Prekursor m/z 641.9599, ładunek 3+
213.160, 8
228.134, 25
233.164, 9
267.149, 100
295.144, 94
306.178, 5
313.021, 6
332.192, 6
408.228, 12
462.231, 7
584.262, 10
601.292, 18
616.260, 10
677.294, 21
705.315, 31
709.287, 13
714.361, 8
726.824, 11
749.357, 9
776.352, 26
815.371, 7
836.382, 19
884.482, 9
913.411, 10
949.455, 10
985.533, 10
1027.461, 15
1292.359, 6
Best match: FFIVADGM[Oxidation]GGHAGGEEASR
Reliability: confident
PTMs: oxidation on M8
Monoisotopic mass: 1922.8581 Da
Precursor error: -0.1 ppm
Matched intensity: 71%
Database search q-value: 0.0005
Observed mass: 1922.858 Da
Ions assigned:
213.160, 8 = internal IV
228.134, 25 = ?
233.164, 9 = ?
267.149, 100 = a2
295.144, 94 = b2
306.178, 5 = ?
313.021, 6 = ?
332.192, 6 = ?
408.228, 12 = b3
462.231, 7 = y4
584.262, 10 = y13-CH4SO^2
601.292, 18 = ?
616.260, 10 = y13^2
677.294, 21 = y15-CH4SO^2
705.315, 31 = y7
709.287, 13 = y15^2
714.361, 8 = ?
726.824, 11 = ?
749.357, 9 = ?
776.352, 26 = y8
815.371, 7 = y17^2
836.382, 19 = ?
884.482, 9 = ?
913.411, 10 = y9
949.455, 10 = ?
985.533, 10 = ?
1027.461, 15 = y11
1292.359, 6 = ?

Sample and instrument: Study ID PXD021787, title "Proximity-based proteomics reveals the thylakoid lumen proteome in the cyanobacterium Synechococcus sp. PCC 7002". The study covers Synechococcus sp. and Picosynechococcus sp. PCC 7002. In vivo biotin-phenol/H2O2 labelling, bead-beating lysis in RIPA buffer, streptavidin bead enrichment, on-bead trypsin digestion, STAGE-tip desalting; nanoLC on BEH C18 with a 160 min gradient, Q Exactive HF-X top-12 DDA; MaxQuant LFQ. Experimental condition: strain: PCC 7002; material: cells; medium: A+ medium, 37 °C, continuous light; treatment: biotin-phenol 2.5 mM 30 min then H2O2 10 mM 1 min (APEX2 labelling); extract: streptavidin enrichment of biotinylated proteins, on-bead trypsin digest. Proteolysis was carried out with trypsin. Instrument of acquisition: Q Exactive HF-X. These are deconvoluted peaks, so an ion of higher charge, the precursor included, can appear at its 1+ m/z.